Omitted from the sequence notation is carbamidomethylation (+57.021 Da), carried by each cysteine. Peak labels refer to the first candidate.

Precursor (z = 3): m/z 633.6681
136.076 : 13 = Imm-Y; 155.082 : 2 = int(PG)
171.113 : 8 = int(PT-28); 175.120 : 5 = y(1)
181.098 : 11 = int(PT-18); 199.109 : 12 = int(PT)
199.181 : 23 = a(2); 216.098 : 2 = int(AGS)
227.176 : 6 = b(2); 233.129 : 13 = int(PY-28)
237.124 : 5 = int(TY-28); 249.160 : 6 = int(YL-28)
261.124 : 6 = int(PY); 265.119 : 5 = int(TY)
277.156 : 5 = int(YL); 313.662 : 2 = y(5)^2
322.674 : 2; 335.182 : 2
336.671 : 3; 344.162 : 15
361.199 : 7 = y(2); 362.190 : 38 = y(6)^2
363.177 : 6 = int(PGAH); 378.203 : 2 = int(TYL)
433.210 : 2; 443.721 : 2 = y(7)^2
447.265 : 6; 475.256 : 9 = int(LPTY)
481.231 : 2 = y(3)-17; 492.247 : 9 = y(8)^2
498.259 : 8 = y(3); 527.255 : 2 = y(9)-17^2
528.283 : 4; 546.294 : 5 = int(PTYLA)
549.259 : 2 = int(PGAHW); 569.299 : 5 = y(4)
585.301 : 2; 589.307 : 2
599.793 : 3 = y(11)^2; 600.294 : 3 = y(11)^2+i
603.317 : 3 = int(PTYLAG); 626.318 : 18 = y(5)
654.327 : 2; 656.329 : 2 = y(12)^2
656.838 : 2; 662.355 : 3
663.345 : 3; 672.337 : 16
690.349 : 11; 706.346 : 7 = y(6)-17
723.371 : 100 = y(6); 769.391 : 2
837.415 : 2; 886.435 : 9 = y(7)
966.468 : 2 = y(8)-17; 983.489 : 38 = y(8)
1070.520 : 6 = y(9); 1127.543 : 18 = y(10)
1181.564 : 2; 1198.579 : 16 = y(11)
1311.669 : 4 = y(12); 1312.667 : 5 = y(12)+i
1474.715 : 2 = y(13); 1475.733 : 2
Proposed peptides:
1. LLPTYLAGSPYPGAHWR (0.99)
Chemical formula: C91H131N23O22 | Theoretical neutral mass: 1897.9839 Da | Mass error: -0.8 ppm | From protein: Manganese/iron superoxide dismutase C-terminal domain-containing protein (FUG_LOCUS426011, A0A2H3HBB1) | Position in protein: 166-182 | Species: Gibberella zeae | Measured neutral mass: 1897.982 Da

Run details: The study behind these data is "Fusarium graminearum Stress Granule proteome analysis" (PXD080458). The sample comes from Fusarium graminearum. Sample details: extract: stress granule-enriched fraction. Digestion was done with trypsin. Which instrument? Q Exactive.